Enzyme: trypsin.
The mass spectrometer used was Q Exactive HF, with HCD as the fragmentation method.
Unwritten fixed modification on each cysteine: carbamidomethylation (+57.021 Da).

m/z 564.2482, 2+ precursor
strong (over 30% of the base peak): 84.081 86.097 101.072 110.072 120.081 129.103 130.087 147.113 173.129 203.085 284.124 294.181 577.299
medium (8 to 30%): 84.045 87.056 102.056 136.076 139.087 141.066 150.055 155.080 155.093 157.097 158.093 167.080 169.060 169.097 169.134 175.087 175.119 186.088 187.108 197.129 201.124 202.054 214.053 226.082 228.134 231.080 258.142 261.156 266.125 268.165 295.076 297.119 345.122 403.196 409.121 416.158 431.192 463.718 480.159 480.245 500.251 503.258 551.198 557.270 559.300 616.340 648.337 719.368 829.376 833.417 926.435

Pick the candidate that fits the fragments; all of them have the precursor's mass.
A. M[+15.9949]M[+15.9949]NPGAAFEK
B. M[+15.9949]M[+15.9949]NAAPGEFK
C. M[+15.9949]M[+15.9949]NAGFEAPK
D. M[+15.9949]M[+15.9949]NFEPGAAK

Candidate B: M[+15.9949]M[+15.9949]NAAPGEFK.

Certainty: 99%
Matched peaks:
mz,ion
147.11,y1
294.18,y2
480.25,y4
577.30,y5
648.34,y6
719.37,y7
833.42,y8
295.08,b2
409.12,b3
480.16,b4
551.20,b5
129.10,y1-H2O
130.09,y1-NH3
231.08,b2-CH4SO
345.12,b3-CH4SO
416.16,b4-CH4SO
284.12,PGE internal
431.19,PGEF internal
84.05,imm(E-H2O)
84.08,imm(K-NH3)
87.06,imm(N)
102.06,imm(E)
120.08,imm(F)